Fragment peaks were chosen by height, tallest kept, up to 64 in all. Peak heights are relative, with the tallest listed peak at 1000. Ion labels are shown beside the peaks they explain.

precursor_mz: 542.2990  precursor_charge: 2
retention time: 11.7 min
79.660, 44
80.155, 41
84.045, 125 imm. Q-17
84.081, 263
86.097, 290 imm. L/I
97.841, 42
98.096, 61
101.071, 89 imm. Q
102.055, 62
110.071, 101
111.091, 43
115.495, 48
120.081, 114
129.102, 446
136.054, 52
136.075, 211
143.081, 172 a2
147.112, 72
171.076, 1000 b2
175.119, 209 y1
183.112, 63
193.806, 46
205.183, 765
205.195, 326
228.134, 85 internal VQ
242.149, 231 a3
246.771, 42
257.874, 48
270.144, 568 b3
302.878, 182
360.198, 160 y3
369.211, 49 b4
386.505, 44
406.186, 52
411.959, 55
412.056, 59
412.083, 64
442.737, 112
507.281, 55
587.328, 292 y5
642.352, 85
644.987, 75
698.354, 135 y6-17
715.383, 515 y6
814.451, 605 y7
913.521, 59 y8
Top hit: [Delta:H(2)C(2)]-SGVVQNIGQR, probability 0.80 or something unlisted, probability 0.20
Observed mass: 1082.583 Da

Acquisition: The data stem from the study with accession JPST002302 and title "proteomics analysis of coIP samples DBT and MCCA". The sample analysed here came from Mus musculus. Heart lysates in RIPA buffer immunoprecipitated with anti-DBT, anti-MCCA or IgG on protein G beads; tryptic peptides analysed label-free by nanoLC C18 on Q Exactive HF, positive ESI, data-dependent acquisition. Conditions of this sample: treatment: IgG control pull-down. Digestion protease: trypsin. Fragmented by HCD.